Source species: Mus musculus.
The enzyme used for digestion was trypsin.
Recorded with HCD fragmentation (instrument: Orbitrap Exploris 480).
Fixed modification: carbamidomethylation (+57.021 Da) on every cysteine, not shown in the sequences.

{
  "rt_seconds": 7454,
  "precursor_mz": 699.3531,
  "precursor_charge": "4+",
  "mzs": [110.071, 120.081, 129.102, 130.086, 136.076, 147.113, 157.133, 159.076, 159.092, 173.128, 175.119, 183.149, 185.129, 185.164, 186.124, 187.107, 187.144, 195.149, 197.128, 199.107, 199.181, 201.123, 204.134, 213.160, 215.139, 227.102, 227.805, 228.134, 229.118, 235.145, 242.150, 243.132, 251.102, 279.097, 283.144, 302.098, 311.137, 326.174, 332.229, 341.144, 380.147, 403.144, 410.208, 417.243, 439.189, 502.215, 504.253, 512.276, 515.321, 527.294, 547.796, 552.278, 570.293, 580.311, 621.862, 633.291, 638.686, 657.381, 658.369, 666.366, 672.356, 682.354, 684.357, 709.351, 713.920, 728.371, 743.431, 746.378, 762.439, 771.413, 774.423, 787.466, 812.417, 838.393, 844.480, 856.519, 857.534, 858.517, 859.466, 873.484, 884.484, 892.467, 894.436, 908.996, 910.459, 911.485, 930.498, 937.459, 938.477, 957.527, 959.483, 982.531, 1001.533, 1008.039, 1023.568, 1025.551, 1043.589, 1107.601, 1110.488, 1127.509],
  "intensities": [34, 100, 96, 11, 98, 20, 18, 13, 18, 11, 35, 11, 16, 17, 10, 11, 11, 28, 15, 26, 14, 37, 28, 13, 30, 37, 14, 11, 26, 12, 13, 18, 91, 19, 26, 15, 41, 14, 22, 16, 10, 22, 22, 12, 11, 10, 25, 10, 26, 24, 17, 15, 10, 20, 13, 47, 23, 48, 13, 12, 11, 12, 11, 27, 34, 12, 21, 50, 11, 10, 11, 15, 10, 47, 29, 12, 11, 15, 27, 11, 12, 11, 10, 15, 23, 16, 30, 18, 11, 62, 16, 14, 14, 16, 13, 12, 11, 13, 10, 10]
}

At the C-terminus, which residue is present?
It is lysine (K).

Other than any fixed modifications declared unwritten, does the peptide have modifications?
No, none.

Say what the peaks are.
147.113	y1
204.134	y2
332.229	y3
621.862	y12²⁺
657.381	y13²⁺
713.920	y14²⁺
787.466	y15²⁺
844.480	y16²⁺
908.996	y17²⁺
957.527	y18²⁺
638.686	y18³⁺
1008.039	y19²⁺
279.097	b2
380.147	b3
129.102	y1-H2O
130.086	y1-NH3
186.124	y2-H2O
187.107	y2-NH3
251.102	a2
302.098	internal GED
341.144	internal PEN
403.144	internal TGED
120.081	imm F
136.076	imm Y

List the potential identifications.
DYTGEDVTPENFLAVLRGDAEAVKGK (99%)

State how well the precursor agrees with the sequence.
The error is +0.4 ppm, given a calculated m/z of 699.3528.

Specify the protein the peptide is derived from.
Legumain (Lgmn, O89017), residues 104 to 129.

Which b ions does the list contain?
b2 and b3.